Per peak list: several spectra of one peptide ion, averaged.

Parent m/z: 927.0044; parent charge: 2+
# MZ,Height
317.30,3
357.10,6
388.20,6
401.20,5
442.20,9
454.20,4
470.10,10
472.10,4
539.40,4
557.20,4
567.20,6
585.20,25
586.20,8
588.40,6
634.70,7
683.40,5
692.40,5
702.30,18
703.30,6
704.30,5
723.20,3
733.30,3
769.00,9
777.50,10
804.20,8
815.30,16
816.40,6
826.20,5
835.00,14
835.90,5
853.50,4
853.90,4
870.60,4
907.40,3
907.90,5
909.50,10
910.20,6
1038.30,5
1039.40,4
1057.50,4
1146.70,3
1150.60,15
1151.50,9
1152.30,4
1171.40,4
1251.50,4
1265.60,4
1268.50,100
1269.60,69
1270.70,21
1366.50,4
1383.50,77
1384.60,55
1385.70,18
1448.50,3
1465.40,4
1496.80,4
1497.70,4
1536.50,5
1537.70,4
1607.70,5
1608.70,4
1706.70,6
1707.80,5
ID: IADGIDPNELLNSLAAVK
Estimated confidence: near certain
Calculated monoisotopic mass: 1851.9942 Da | Intensity explained: 74% | Protein: DNA-binding protein H-NS (hns, P0ACF8) | Protein positions: 66-83 | Order not fixed by the main ion series: E9-L10, S13-L14
Marked peaks:
- 317.30: y3
- 357.10: b4
- 388.20: y4
- 442.20: a5
- 470.10: b5
- 557.20: a6
- 567.20: b6-H2O
- 585.20: b6
- 588.40: y6
- 634.70: y12^2+
- 692.40: y13^2+
- 702.30: y7
- 703.30: y7 iso1
- 777.50: y15^2+
- 815.30: y8
- 816.40: y8 iso1
- 835.00: y16^2+
- 870.60: y17^2+
- 907.40: b9-H2O
- 1038.30: b10
- 1057.50: y10
- 1171.40: y11
- 1251.50: y12-NH3
- 1265.60: b12
- 1268.50: y12
- 1269.60: y12 iso1
- 1366.50: y13-NH3
- 1383.50: y13
- 1384.60: y13 iso1
- 1448.50: b14-NH3
- 1496.80: y14
- 1497.70: y14 iso1
- 1607.70: b16
- 1608.70: b16 iso1
- 1706.70: b17
- 1707.80: b17 iso1

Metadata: The sample comes from Escherichia coli. The fragments were produced by CID. Fragment tolerance: 0.5 m/z.